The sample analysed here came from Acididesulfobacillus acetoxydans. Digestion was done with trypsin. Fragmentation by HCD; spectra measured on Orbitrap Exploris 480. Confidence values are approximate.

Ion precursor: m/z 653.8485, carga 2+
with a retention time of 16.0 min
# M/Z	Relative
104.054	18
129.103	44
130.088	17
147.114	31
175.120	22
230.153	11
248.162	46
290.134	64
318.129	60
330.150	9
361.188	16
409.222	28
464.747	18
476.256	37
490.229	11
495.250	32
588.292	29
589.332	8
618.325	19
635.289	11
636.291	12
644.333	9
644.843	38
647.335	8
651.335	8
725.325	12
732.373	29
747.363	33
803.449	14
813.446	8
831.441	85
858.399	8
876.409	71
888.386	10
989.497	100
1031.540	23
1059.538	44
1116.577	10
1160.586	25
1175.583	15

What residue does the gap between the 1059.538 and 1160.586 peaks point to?
A residue mass of 101.048, that of threonine (T), matches the observed gap of 101.048.

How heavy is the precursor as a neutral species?
1305.682 Da, i.e. (m/z − 1.00728) × 2.

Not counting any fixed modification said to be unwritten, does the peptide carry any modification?
None to report.

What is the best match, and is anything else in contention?
EFIRGEVPMTK
Confidence in the match: near certain, 99%

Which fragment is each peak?
831.441,b7+
248.162,y2+
129.103,y1-H2O+
1059.538,b9+
644.843,precursor-H2O++
476.256,y4+
147.114,y1+
732.373,b6+
1160.586,b10+
1031.540,a9+
464.747,b8++
104.054,M immonium
130.088,y1-NH3+
803.449,a7+
230.153,y2-H2O+
330.150,internal PMT
589.332,y10++
Probably mixed in: MWLEEKEGER (2+, m/z 653.81): y1+ 175.120, b2+ 318.129, y3+ 361.188, y4+ 490.229, y5+ 618.325, y6+ 747.363, y7+ 876.409, y8+ 989.497, y9+ 1175.583